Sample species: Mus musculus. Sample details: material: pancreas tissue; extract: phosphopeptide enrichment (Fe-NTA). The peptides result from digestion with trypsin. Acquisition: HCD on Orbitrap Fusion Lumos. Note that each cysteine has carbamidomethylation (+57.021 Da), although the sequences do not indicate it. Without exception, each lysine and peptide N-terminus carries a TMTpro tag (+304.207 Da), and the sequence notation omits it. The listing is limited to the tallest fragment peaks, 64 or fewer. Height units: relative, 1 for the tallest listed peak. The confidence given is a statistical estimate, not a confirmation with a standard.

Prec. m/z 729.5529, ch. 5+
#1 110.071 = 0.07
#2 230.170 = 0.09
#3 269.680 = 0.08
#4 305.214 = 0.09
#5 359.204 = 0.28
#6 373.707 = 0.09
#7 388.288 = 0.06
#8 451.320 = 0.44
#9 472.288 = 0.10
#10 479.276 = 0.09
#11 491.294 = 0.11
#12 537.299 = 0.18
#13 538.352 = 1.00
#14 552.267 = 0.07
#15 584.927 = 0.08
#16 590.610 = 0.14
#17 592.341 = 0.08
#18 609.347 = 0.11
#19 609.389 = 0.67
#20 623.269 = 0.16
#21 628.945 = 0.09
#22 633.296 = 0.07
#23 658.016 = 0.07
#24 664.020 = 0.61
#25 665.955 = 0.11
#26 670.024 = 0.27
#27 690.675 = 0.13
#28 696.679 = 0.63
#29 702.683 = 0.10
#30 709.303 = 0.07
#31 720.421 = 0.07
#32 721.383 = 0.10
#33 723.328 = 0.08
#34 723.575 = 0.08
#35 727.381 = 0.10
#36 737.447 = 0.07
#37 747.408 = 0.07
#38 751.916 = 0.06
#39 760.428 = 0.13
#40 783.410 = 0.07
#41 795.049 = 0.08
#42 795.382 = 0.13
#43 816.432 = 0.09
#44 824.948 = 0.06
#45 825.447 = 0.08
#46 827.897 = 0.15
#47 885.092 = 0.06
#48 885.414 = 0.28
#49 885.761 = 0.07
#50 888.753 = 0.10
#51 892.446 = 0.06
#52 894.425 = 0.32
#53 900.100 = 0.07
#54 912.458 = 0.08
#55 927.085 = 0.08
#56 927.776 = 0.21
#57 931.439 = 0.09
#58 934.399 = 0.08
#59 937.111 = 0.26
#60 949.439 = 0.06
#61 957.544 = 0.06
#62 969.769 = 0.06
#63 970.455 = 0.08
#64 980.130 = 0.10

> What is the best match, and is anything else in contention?
* WTEGGGHS[Phospho]REGVDDQESLRPSNQQASK, probability 0.99

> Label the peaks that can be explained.
y1: 451.32
y2: 538.35
y2^2: 269.68
y3: 609.39
y4: 737.45
y11^2: 760.43
y12^2: 824.95
y22^3: 937.11
b1: 491.29
b2: 592.34
b3: 721.38
b6: 892.45
b13^3: 584.93
b14^2: 934.40
b14^3: 623.27
b15^3: 665.96
b22^3: 927.09
b23^3: 969.77
y4-NH3: 720.42
y11-NH3^2: 751.92
y12-NH3^2: 816.43
b13-H3PO4^2: 827.90
b14-H3PO4^2: 885.41
b15-H3PO4^2: 949.44
H immonium: 110.07
whole tag: 305.21
y12^2 M+1: 825.45

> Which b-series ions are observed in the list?
b1, b2, b3, b6, b13, b14, b15, b22 and b23.

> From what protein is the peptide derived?
Secretogranin-1 (Chgb, P16014), residues 122 to 148.